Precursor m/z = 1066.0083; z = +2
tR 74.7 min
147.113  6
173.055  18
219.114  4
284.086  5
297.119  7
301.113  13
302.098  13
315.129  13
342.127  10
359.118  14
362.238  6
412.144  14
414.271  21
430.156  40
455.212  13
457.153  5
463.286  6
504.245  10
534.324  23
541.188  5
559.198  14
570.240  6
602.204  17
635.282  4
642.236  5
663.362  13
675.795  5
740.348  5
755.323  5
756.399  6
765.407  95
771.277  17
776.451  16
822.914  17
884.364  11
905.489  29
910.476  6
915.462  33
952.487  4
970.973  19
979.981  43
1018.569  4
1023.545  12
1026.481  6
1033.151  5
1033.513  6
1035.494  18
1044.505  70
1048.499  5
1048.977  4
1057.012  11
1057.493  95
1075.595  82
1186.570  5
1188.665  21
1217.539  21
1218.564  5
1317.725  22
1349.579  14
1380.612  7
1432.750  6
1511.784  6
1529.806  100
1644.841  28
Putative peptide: (carb)-EEGQDPDEIGIELEATSKK (99%)
PTMs: carbamylation on the N-terminus
Molecular formula: C88H143N23O38
Monoisotopic mass: 2129.9964 Da
Cleavages seen: 16 of 18
Protein's organism: Homo sapiens
Measured neutral mass: 2130.002 Da
Stretches of unproven order: E8-I9, S17-K18
Fragment annotation: y1 = 147.113; b1 = 173.055; b2-H2O = 284.086; EGQ-H2O internal = 297.119; GQD internal = 301.113; b2 = 302.098; EGQ internal = 315.129; PDE internal = 342.127; b3 = 359.118; y3 = 362.238; EGQD internal = 430.156; PDEI internal = 455.212; DPDE internal = 457.153; y4 = 463.286; y5 = 534.324; b5 = 602.204; y6 = 663.362; y14-H2O++ = 756.399; y14++ = 765.407; y7 = 776.451; y15++ = 822.914; y8 = 905.489; y17++ = 915.462; y18-H2O++ = 970.973; y18++ = 979.981; y9 = 1018.569; prec-H2O++ = 1057.012; prec-NH3++ = 1057.493; y10 = 1075.595; y12 = 1317.725; y13 = 1432.750; y14-H2O = 1511.784; y14 = 1529.806; y15 = 1644.841

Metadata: The sample originates from Homo sapiens. Sample conditions: strain: U2OS; treatment: untreated; time: 0 h; extract: His10-SUMO-2 conjugate purification (denaturing). For digestion, trypsin was used. Fragmentation method: HCD.